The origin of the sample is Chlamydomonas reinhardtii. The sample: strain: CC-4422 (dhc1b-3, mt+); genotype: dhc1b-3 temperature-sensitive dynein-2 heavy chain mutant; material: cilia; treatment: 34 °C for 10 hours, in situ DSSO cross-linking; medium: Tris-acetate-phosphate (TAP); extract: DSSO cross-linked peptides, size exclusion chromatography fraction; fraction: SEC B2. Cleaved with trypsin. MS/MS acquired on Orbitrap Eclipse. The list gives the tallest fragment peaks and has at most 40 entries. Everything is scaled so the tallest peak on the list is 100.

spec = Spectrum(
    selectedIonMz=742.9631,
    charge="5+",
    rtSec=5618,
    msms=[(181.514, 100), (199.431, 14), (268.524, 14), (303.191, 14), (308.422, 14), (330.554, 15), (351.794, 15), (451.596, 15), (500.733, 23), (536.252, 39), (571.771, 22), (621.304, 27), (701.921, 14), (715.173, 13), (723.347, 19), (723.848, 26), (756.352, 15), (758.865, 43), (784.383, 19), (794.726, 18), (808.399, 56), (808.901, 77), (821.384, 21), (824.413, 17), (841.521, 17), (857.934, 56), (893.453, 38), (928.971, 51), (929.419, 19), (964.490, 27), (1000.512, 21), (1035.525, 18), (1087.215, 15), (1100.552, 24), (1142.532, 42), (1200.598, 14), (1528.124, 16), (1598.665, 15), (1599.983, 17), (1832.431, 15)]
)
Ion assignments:
- 723.347: y12 2+
- 758.865: y13 2+ +A
- 808.399: y14 2+ +V
- 857.934: y15 2+ +V
- 893.453: y16 2+ +A
- 928.971: y17 2+ +A
- 964.490: y18 2+ +A
- 1035.525: y20 2+ +AA
- 929.419: b9
- 500.733: b10 2+ +A
- 536.252: b11 2+ +A
- 1142.532: b12 +A
- 571.771: b12 2+
- 621.304: b13 2+ +V
- 821.384: b17 2+
- 723.848: y12 2+ iso1
- 808.901: y14 2+ iso1
Peptide: AKEEEEAAAAAAVAEAEAAAAAVVADLDALREEEEAR
Probability: 90%
Calculated monoisotopic mass: 3709.7919 Da
Matched intensity: 57%
Backbone bonds with an ion: 13 of 36
Organism: Chlamydomonas reinhardtii